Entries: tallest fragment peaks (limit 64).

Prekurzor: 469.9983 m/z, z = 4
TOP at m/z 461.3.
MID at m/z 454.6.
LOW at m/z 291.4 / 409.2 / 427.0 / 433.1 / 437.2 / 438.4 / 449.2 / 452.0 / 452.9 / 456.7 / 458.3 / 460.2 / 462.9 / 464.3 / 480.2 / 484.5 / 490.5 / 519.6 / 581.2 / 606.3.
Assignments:
mz,ion
409.2,y3+
480.2,y4+
Proposed peptide: VAHSDK(+229.16)PGSTSTASFR
Confidence: 0.75
Measured neutral mass: 1875.964 Da

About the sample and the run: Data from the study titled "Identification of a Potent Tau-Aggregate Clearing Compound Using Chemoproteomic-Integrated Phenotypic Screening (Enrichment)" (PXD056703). The biological material was derived from Homo sapiens. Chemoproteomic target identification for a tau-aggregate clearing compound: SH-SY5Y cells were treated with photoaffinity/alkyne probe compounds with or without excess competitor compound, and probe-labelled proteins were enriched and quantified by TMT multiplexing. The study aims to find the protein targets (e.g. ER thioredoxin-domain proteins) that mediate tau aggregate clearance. Enzyme used for proteolysis: trypsin. Fragmentation was carried out by CID, with Orbitrap Fusion Lumos as the instrument. Fragment masses are of low resolution, good to about 0.5 m/z.